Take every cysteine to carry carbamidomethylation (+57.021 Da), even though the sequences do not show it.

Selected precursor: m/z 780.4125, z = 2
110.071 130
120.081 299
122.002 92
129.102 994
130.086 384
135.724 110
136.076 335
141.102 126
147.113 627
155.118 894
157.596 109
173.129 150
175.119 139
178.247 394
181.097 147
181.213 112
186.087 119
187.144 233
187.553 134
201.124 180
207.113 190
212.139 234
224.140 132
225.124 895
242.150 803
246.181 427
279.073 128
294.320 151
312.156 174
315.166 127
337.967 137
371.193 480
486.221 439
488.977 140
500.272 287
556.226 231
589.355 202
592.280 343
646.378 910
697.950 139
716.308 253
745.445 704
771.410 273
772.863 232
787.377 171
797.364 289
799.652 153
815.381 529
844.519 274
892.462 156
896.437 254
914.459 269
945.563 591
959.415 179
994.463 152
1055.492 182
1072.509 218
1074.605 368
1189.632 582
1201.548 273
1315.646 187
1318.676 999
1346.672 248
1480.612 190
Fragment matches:
m/z 147.113: y1
m/z 246.181: y2
m/z 589.355: y5
m/z 646.378: y6
m/z 745.445: y7
m/z 844.519: y8
m/z 945.563: y9
m/z 1074.605: y10
m/z 1189.632: y11
m/z 1318.676: y12
m/z 242.150: b2
m/z 371.193: b3
m/z 486.221: b4
m/z 716.308: b6
m/z 815.381: b7
m/z 1072.509: b10
m/z 1201.548: b11
m/z 129.102: y1-H2O
m/z 130.086: y1-NH3
m/z 224.140: b2-H2O
m/z 225.124: b2-NH3
m/z 797.364: b7-H2O
m/z 896.437: b8-H2O
m/z 1055.492: b10-NH3
m/z 592.280: b11-H2O++
m/z 771.410: precursor-H2O++
m/z 173.129: int TV-CO
m/z 201.124: int TV
Candidate: (+26)-SKEDETVVGTELVK (0.90)
PTMs: an acetaldehyde adduct on the N-terminus; Calculated monoisotopic mass: 1558.8090 Da; Explained intensity: 64%; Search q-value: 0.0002; Measured neutral mass: 1558.810 Da

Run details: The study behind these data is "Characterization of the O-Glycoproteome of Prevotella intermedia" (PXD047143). The origin of the sample is Prevotella intermedia ATCC 25611 = DSM 20706. The sample: strain: ATCC 25611. The sample was digested using trypsin. Tandem mass spectra were obtained on Orbitrap Fusion Lumos.